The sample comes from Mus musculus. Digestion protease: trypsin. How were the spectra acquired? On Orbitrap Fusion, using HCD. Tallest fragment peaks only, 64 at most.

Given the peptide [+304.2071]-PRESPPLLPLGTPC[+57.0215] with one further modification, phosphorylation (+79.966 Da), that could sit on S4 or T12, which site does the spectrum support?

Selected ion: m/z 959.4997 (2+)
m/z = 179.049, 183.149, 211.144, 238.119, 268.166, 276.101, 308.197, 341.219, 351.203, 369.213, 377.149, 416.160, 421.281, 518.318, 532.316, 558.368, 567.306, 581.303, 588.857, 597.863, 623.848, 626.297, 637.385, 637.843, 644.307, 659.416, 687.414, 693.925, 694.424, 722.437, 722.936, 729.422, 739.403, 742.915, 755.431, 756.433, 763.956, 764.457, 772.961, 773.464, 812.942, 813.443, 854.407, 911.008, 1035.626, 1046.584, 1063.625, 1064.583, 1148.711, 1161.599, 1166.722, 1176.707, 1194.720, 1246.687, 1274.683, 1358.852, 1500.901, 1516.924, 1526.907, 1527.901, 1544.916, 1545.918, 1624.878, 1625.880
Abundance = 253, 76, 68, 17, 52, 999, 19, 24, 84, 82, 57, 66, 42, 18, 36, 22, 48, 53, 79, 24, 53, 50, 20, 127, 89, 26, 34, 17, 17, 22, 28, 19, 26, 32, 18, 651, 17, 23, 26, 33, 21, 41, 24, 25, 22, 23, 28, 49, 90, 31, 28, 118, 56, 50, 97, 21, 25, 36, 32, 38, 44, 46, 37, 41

A fit to b8²⁺ at 637.843, y6 at 644.307 and b8 at 1274.683 is obtained with S4 and not with T12. [+304.2071]-PRES[+79.9663]PPLLPLGTPC[+57.0215], with S4 as the site.

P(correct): 99%
Fragment assignments: 179.049 is y1; 276.101 is y2; 377.149 is y3; 644.307 is y6; 1064.583 is y10; 558.368 is b2; 687.414 is b3; 854.407 is b4; 1161.599 is b7; 581.303 is b7²⁺; 1274.683 is b8; 637.843 is b8²⁺; 742.915 is b10²⁺; 416.160 is y4-H2O; 626.297 is y6-H2O; 756.433 is b4-H3PO4; 1063.625 is b7-H3PO4; 532.316 is b7-H3PO4²⁺; 1176.707 is b8-H3PO4; 588.857 is b8-H3PO4²⁺; 637.385 is b9-H3PO4²⁺; 693.925 is b10-H3PO4²⁺; 722.437 is b11-H3PO4²⁺; 1544.916 is b12-H3PO4; 1624.878 is b12-H2O; 772.961 is b12-H3PO4²⁺; 812.942 is b12-H2O²⁺; 659.416 is a3; 1246.687 is a8; 183.149 is PL-CO internal; 211.144 is PL internal; 268.166 is PLG internal; 308.197 is PPL internal; 369.213 is PLGT internal; 421.281 is PPLL internal; 694.424 is b10-H3PO4²⁺+i; 722.936 is b11-H3PO4²⁺+i; 773.464 is b12-H3PO4²⁺+i; 813.443 is b12-H2O²⁺+i; 1545.918 is b12-H3PO4+i; 1625.880 is b12-H2O+i